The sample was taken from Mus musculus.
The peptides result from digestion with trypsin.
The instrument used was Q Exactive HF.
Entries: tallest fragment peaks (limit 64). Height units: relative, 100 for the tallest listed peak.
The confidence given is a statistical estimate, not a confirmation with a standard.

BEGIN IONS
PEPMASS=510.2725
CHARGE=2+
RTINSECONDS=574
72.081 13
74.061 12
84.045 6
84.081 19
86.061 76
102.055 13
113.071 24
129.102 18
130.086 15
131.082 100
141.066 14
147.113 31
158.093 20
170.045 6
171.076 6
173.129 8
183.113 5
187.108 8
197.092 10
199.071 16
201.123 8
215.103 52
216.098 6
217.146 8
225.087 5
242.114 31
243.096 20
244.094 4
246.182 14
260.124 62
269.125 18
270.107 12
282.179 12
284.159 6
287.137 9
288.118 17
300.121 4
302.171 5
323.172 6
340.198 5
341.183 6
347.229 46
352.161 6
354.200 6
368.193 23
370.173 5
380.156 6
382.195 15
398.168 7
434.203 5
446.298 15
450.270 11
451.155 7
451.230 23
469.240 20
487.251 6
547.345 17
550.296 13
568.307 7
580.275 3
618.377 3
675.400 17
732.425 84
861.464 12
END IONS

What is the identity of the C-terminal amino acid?
Lysine (K).

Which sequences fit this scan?
[Carbamidomethyl]-TEGGATVTVK - 85%

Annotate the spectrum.
72.081 imm. V, 74.061 imm. T, 84.045 imm. E-H2O, 84.081 imm. K-NH3, 102.055 imm. E, 129.102 y1-H2O, 130.086 y1-NH3, 131.082 a1, 147.113 y1, 173.129 int TV-CO, 183.113 int TV-H2O, 201.123 int TV, 244.094 int EGG, 246.182 y2, 260.124 a2, 270.107 b2-H2O, 284.159 int TVT-H2O, 287.137 int GGAT, 288.118 b2, 302.171 int TVT, 347.229 y3, 446.298 y4, 547.345 y5, 618.377 y6, 675.400 y7, 732.425 y8, 861.464 y9

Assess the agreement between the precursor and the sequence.
Theoretical m/z 510.2720; mass error +0.9 ppm.

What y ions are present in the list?
y1, y2, y3, y4, y5, y6, y7, y8 and y9.